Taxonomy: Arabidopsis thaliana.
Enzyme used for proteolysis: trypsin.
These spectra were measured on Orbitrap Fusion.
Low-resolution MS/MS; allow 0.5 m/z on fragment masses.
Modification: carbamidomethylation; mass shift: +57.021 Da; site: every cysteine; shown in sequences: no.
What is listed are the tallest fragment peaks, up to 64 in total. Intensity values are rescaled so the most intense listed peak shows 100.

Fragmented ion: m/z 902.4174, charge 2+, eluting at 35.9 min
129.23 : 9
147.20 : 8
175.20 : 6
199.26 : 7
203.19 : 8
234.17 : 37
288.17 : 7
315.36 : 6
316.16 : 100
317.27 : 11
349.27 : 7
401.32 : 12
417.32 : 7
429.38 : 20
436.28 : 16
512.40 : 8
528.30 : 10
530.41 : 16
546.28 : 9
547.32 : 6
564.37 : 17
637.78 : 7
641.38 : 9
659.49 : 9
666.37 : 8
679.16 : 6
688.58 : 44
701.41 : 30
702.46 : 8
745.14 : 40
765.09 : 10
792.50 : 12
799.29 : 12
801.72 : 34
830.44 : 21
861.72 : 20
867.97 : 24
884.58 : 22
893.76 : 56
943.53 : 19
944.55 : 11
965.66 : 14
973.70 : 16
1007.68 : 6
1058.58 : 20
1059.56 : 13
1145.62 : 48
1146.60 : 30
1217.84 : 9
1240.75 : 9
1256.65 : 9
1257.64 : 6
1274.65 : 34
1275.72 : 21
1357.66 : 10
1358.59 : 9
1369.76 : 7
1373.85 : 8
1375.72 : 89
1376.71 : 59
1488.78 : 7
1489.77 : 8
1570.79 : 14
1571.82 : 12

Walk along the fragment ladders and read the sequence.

The precursor's neutral mass is 1802.820 Da, given m/z 902.4174 and charge 2+.

y series, C-terminal end first, starting from the mass of water plus a proton (19.018):
y1 147.20: +128.18 = K/Q
y2 234.17: +86.97 = S
y3 349.27: +115.10 = D
y4 436.28: +87.01 = S
y5 564.37: +128.09 = K/Q
y6 701.41: +137.04 = H
y7 830.44: +129.03 = E
y8 943.53: +113.09 = L/I
y9 1058.58: +115.05 = D
y10 1145.62: +87.04 = S
y11 1274.65: +129.03 = E
y12 1375.72: +101.07 = T
y13 1488.78: +113.06 = L/I
Subtracting the last y ion from MH+: 315.05 = a gap consistent with E + W

b series, read from the N-terminus, beginning at a proton (1.007):
b2 203.19: +202.18 = a gap consistent with A + M, or D + S, or T + T
b3 316.16: +112.97 = L/I
b4 429.38: +113.22 = L/I
b5 530.41: +101.03 = T
b6 659.49: +129.08 = E
b? 1240.75: +581.26 = a stretch of undetermined residues
b? 1570.79: +330.04 = a stretch of undetermined residues
The gap from the last b ion to the whole peptide (MH+, less water) is 215.03, which corresponds to a gap consistent with K/Q + S, or N + T

These steps get as far as (202.18 Da)LLTESDLEH(K/Q)SDS(K/Q), leaving the gaps open. Read L as L or I.

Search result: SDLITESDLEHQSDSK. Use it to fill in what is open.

Gap 202.18 -> SD (202.059)
Total: 1802.817 Da calculated, 1802.820 Da from the precursor.

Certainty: almost certain, 99%
Interpreted peaks: 129.23 [y(1)-H2O]; 147.20 [y(1)]; 175.20 [a(2)]; 203.19 [b(2)]; 234.17 [y(2)]; 288.17 [a(3)]; 316.16 [b(3)]; 349.27 [y(3)]; 401.32 [a(4)]; 429.38 [b(4)]; 436.28 [y(4)]; 512.40 [b(5)-H2O]; 530.41 [b(5)]; 546.28 [y(5)-H2O]; 564.37 [y(5)]; 637.78 [y(11)^2+]; 641.38 [b(6)-H2O]; 659.49 [b(6)]; 688.58 [y(12)^2+]; 701.41 [y(6)]; 702.46 [y(6) 13C]; 745.14 [y(13)^2+]; 792.50 [y(14)-H2O^2+]; 801.72 [y(14)^2+]; 830.44 [y(7)]; 893.76 [parent-H2O^2+]; 943.53 [y(8)]; 944.55 [y(8) 13C]; 1058.58 [y(9)]; 1059.56 [y(9) 13C]; 1145.62 [y(10)]; 1146.60 [y(10) 13C]; 1240.75 [b(11)]; 1256.65 [y(11)-H2O]; 1274.65 [y(11)]; 1275.72 [y(11) 13C]; 1357.66 [y(12)-H2O]; 1358.59 [y(12)-H2O 13C]; 1375.72 [y(12)]; 1376.71 [y(12) 13C]; 1488.78 [y(13)]; 1489.77 [y(13) 13C]; 1570.79 [b(14)]; 1571.82 [b(14) 13C]